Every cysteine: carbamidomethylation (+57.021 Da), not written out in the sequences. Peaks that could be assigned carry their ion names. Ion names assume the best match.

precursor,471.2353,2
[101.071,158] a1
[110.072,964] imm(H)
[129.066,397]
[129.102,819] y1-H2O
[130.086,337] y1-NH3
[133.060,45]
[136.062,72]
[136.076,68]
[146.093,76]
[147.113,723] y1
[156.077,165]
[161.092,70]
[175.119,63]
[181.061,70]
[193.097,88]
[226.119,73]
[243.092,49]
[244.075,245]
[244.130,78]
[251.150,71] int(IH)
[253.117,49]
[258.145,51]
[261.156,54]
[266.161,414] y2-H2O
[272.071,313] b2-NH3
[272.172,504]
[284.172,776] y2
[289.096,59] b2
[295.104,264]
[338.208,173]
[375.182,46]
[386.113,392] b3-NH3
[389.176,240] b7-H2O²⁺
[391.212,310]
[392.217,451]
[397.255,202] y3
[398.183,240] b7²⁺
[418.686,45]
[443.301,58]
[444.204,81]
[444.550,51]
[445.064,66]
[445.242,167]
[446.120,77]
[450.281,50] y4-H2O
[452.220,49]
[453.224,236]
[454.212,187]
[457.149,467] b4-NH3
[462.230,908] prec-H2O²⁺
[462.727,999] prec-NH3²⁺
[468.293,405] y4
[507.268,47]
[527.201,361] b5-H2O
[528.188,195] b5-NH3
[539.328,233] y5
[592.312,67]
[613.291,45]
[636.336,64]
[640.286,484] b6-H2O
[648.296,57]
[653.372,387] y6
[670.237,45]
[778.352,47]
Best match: QCNAAIHK (0.99)
Chemical formula: C38H64N14O12S | Calculated mass: 940.4549 Da | Share of listed intensity explained: 68% | Neutral mass: 940.456 Da

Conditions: The sample is from Homo sapiens. Recorded for this sample: extract: multidrug inhibitor bead kinase enrichment; method: 2 m monolithic silica-C18 column, Q Exactive. The protease here was trypsin. Fragmentation | HCD.